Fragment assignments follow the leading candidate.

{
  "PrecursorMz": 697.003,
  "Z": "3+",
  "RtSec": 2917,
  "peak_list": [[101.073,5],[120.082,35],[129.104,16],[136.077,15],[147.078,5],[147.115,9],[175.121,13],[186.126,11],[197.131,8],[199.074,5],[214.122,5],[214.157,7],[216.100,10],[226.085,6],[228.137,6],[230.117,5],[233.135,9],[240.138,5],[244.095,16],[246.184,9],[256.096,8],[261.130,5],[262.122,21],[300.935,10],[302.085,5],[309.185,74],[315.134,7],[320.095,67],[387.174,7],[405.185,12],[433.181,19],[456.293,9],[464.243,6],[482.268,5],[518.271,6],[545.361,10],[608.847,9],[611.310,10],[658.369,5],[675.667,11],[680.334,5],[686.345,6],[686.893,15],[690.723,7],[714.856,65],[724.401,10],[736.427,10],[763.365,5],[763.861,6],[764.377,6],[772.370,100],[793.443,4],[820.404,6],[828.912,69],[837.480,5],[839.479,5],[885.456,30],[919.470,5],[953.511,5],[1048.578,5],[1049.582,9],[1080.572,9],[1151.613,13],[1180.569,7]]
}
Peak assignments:
175.121 → y1 +R
545.361 → y4 +TIR
686.345 → y11²⁺
714.856 → y12²⁺ +G
772.370 → y13²⁺ +D
828.912 → y14²⁺ +I
885.456 → y15²⁺ +L
320.095 → b3 +GDM[+15.9949]
433.181 → b4 +L
919.470 → y7-NH3
763.365 → y13-H2O²⁺
763.861 → y13-NH3²⁺
820.404 → y14-NH3²⁺
256.096 → b3-CH4SO
302.085 → b3-H2O
482.268 → b5-CH4SO
405.185 → a4
675.667 → parent-CH4SO³⁺
216.100 → internal-NT
233.135 → internal-M[+15.9949]L-CO
261.130 → internal-M[+15.9949]L
120.082 → Imm-F
136.077 → Imm-Y
Ranking:
1) GDM[+15.9949]LIDGGNTYFEDTIRR, 90%
Share of listed intensity explained: 56%
Backbone bonds with an ion: 7 of 17
Neutral mass: 2087.987 Da
Probable co-eluting peptide: NEADQLIFSTEK, charge 2, m/z 697.85; its peaks: y1 147.115, b2 244.095, b3 315.134, y4 464.243, y5 611.310, y6 724.401, y7 837.480, y9 1080.572, y10 1151.613

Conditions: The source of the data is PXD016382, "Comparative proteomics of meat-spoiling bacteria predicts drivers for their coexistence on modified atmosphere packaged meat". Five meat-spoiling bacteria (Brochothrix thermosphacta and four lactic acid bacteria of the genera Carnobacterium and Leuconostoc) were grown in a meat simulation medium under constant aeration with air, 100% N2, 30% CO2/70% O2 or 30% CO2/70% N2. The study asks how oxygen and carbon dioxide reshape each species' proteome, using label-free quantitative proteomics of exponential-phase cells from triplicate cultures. The sample was digested using trypsin. Instrument and fragmentation method: Q Exactive HF-X, HCD.